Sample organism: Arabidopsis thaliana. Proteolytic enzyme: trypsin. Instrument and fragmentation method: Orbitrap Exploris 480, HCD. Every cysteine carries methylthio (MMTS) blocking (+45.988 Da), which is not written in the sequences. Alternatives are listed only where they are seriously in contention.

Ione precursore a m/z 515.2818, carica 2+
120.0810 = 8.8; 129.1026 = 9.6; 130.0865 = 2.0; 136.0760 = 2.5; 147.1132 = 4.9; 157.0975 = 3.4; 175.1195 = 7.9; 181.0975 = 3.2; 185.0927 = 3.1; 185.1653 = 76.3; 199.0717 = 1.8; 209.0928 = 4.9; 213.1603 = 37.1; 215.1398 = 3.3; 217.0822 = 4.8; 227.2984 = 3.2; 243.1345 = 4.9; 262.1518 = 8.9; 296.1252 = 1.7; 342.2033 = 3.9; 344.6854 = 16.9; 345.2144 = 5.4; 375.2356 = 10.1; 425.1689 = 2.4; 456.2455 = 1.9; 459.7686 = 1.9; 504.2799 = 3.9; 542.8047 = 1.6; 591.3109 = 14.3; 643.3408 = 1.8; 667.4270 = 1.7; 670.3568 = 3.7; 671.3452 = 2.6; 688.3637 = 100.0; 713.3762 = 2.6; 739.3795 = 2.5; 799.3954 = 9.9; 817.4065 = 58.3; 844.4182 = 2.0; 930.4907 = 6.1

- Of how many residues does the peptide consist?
  It contains 9 residues.

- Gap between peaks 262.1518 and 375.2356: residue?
  A residue mass of 113.0841, that of leucine or isoleucine (L/I), matches the observed gap of 113.0838.

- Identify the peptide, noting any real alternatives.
  VIEPSELSR, 99%

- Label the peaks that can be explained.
  157.0975 PS-CO internal; 175.1195 y1; 185.0927 PS internal; 185.1653 a2; 199.0717 SE-H2O internal; 213.1603 b2; 215.1398 IE-CO internal; 217.0822 SE internal; 243.1345 IE internal; 262.1518 y2; 342.2033 b3; 344.6854 y6++; 375.2356 y3; 504.2799 y4; 591.3109 y5; 670.3568 y6-H2O; 688.3637 y6; 799.3954 y7-H2O; 817.4065 y7; 930.4907 y8

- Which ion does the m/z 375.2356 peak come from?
  The ion at m/z 375.2356 is y3, corresponding to the last 3 residues (LSR), charge 1+.

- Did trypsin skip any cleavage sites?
  No, none.